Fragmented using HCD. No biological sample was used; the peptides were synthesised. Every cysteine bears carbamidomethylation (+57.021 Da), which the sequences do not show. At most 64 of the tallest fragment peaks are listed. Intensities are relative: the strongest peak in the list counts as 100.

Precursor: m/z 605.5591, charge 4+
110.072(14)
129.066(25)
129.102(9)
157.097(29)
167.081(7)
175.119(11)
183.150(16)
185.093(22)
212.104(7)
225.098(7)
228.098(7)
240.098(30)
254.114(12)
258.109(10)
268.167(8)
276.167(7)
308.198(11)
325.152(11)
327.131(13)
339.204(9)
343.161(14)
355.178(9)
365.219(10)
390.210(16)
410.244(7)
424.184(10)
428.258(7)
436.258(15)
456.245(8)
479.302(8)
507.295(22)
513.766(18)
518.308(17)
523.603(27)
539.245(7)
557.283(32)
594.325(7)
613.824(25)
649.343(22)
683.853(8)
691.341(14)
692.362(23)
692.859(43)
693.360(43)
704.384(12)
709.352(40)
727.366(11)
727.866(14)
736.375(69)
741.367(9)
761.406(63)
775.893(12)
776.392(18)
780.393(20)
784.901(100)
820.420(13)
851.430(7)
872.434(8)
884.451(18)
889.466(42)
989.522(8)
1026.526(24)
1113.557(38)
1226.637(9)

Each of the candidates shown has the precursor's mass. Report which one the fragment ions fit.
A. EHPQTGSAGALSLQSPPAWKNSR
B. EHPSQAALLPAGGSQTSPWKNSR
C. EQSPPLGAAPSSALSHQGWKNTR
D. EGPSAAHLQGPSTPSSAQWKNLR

Answer: C
A count of matched b and y ions gives 2 for A, 1 for B, 27 for C and 4 for D.

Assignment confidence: 99%
Identified fragments: 784.901 is y14++, 736.375 is y13++, 761.406 is y6+, 693.360 is y12++ iso1, 692.859 is y12++, 889.466 is y7+, 709.352 is b7+, 1113.557 is y9+, 557.283 is y9++, 240.098 is b2-H2O+, 157.097 is SP-CO internal, 523.603 is y14+++, 613.824 is y10++, 129.066 is GA internal, 1026.526 is y8+, 692.362 is y20+++, 649.343 is y11++, 185.093 is SP internal, 507.295 is PPLGAA internal, 780.393 is b8+, 513.766 is y8++, 884.451 is y17++, 776.392 is y14-NH3++, 518.308 is y4+, 390.210 is y3+, 436.258 is PPLGA internal, 343.161 is APSS internal, 110.072 is imm. H, 727.866 is y13-NH3++, 691.341 is b7-H2O+, 820.420 is y15++, 327.131 is b3-H2O+, 775.893 is y14-H2O++, 704.384 is y5+, 308.198 is PPL internal, 727.366 is y13-H2O++, 175.119 is y1+, 365.219 is PPLG internal, 258.109 is b2+, 424.184 is b4-H2O+, 339.204 is PLGA internal, 1226.637 is y10+, 268.167 is PLG internal, 456.245 is PSSAL internal, 989.522 is y19++, 872.434 is y7-NH3+, 683.853 is y12-H2O++, 225.098 is SH internal, 167.081 is SP-H2O internal, 276.167 is y2+, 851.430 is b9+, 539.245 is b5+